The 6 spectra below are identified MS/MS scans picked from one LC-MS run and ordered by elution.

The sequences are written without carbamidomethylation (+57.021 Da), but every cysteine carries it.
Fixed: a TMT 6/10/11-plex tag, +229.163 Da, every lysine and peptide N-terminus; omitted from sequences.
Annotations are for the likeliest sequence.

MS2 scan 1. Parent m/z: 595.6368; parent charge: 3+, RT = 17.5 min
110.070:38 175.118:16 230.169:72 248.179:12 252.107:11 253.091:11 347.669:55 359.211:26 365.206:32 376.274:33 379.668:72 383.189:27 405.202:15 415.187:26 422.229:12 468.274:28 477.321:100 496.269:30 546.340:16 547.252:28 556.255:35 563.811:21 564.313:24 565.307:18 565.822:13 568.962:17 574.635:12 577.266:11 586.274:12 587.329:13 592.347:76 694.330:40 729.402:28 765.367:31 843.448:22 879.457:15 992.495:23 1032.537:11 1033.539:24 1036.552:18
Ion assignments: 376.274 (y1 +K), 477.321 (y2 +T), 592.347 (y3 +D), 729.402 (y4 +H), 365.206 (y4 2+), 843.448 (y5 +N), 422.229 (y5 2+), 359.211 (b1 +E), 496.269 (b2 +H), 379.668 (b4 2+ +M[+15.9949]D), 415.187 (b5 2+ +A), 694.330 (b4-CH4SO), 765.367 (b5-CH4SO), 992.495 (b7-CH4SO), 468.274 (a2), 252.107 (int(NH)), 253.091 (int(HD)), 110.070 (Imm-H), 230.169 (cleaved tag)
Peptide call: EHM[+15.9949]DAINHDTK - high
PTMs: oxidation on M3
Formula: C69[13C]8H123N19[15N]2O25S
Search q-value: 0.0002

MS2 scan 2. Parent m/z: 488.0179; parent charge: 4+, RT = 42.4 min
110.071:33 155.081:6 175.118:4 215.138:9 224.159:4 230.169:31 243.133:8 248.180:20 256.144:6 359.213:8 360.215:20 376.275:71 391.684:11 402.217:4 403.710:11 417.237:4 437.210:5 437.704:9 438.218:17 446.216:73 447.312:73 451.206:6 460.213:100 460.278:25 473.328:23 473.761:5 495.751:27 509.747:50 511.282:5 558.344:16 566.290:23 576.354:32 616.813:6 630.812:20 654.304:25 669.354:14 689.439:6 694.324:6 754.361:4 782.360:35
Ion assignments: 376.275 (y1 +K), 447.312 (y2 +A), 224.159 (y2 2+), 576.354 (y3 +E), 689.439 (y4 +L), 402.217 (b2 +DG), 654.304 (b4 +HD), 782.360 (b5 +Q), 391.684 (b5 2+), 460.213 (b6 2+ +H), 509.747 (b7 2+ +V), 566.290 (b8 2+ +L), 630.812 (b9 2+ +E), 558.344 (y3-H2O), 451.206 (b6-H2O 2+), 511.282 (a3), 754.361 (a5), 215.138 (int(LE-CO)), 243.133 (int(LE)), 110.071 (Imm-H), 230.169 (cleaved tag)
Peptide call: DGHDQHVLELEAK - high
PTMs: only the fixed ones
Formula: C79[13C]8H139N21[15N]2O27
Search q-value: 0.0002

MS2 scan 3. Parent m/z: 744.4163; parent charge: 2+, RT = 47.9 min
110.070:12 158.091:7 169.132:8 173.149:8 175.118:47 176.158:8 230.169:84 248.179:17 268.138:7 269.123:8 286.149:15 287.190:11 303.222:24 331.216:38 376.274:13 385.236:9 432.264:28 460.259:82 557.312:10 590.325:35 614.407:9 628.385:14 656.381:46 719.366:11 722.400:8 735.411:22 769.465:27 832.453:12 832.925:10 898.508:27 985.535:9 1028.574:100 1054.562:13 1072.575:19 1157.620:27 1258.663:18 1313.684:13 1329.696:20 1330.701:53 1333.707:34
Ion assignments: 175.118 (y1 +R), 590.325 (y5), 719.366 (y6 +E), 832.453 (y7 +L), 1028.574 (y9 +PV), 1157.620 (y10 +E), 331.216 (b1 +T), 460.259 (b2 +E), 557.312 (b3 +P), 656.381 (b4 +V), 769.465 (b5 +L), 898.508 (b6 +E), 985.535 (b7 +S), 1072.575 (b8 +S), 158.091 (y1-NH3), 286.149 (y2-NH3), 1054.562 (b8-H2O), 303.222 (a1), 432.264 (a2), 628.385 (a4), 735.411 (parent-H2O 2+), 230.169 (cleaved tag)
Peptide call: TEPVLESSLQR - high
PTMs: only the fixed ones
Formula: C61[13C]4H111N16[15N]O22
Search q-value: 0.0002

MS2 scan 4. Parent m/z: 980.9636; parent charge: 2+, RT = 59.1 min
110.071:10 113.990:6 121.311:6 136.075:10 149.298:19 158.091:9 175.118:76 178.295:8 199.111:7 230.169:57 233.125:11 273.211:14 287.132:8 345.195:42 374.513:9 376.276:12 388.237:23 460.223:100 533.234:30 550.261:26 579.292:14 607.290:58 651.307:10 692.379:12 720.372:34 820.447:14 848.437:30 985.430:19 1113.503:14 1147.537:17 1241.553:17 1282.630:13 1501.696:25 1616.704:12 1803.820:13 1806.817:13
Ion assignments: 175.118 (y1 +R), 550.261 (y4 +PYD), 651.307 (y5 +T), 985.430 (y8 +NGY), 1113.503 (y9 +Q), 1241.553 (y10 +Q), 1501.696 (y12 +FL), 1616.704 (y13 +D), 345.195 (b1 +D), 460.223 (b2 +D), 607.290 (b3 +F), 720.372 (b4 +L), 848.437 (b5 +Q), 1147.537 (b8 +QNG), 158.091 (y1-NH3), 533.234 (y4-NH3), 579.292 (a3), 692.379 (a4), 136.075 (Imm-Y), 230.169 (cleaved tag)
Peptide call: DDFLQQNGYTPYDR - high
PTMs: only the fixed ones
Formula: C84[13C]4H126N21[15N]O29
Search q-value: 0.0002

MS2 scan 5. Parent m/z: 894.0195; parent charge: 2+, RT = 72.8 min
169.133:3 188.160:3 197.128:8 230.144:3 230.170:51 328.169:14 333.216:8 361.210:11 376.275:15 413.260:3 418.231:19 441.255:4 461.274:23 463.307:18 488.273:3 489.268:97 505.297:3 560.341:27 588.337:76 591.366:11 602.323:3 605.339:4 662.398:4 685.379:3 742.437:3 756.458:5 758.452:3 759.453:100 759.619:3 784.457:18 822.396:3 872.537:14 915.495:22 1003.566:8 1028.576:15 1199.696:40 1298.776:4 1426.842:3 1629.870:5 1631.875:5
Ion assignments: 376.275 (y1 +K), 463.307 (y2 +S), 591.366 (y3 +Q), 662.398 (y4 +A), 759.453 (y5 +P), 872.537 (y6 +I), 1003.566 (y7 +M), 1199.696 (y9 +PV), 1298.776 (y10 +V), 1426.842 (y12 +GA), 361.210 (b1 +M), 418.231 (b2 +G), 489.268 (b3 +A), 588.337 (b4 +V), 685.379 (b5 +P), 784.457 (b6 +V), 915.495 (b7 +M), 1028.576 (b8 +I), 742.437 (y5-NH3), 333.216 (a1), 461.274 (a3), 560.341 (a4), 756.458 (a6), 169.133 (int(VP-CO)), 197.128 (int(VP)), 328.169 (int(PVM)), 441.255 (int(PVMI)), 230.170 (cleaved tag)
Peptide call: MGAVPVMIPAQSK - high
PTMs: only the fixed ones
Formula: C74[13C]8H141N17[15N]2O20S2
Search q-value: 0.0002

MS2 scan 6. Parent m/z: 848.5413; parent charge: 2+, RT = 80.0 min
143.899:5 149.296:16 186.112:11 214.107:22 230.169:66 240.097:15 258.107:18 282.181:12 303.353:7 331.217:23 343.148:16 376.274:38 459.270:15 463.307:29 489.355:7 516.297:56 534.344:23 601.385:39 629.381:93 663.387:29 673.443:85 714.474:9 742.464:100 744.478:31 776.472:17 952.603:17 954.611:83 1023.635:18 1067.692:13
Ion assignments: 376.274 (y1 +K), 463.307 (y2 +S), 673.443 (y4 +PI), 744.478 (y5 +A), 954.611 (y7 +PL), 1067.692 (y8 +I), 331.217 (b1 +T), 459.270 (b2 +Q), 516.297 (b3 +G), 629.381 (b4 +I), 742.464 (b5 +I), 952.603 (b7 +PL), 1023.635 (b8 +A), 601.385 (a4), 282.181 (int(PLA)), 230.169 (cleaved tag)
Peptide call: TQGIIPLAPISK - high
PTMs: only the fixed ones
Formula: C73[13C]8H140N16[15N]2O20
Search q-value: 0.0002

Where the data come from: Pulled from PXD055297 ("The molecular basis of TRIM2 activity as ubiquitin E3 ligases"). The study's record names Homo sapiens and Mus musculus. Lysis, reduction/alkylation, SP3 trypsin digestion, TMT isobaric labelling, pooling, offline high pH reversed-phase fractionation; nanoLC C18 with DDA on Orbitrap Fusion Lumos, positive mode. Sample details: method: TMT isobaric labelling, high pH reversed-phase fractionation, nanoLC-MS/MS DDA; fraction: fraction 7. The protein sample was treated with trypsin for digestion. MS/MS fragmentation: HCD.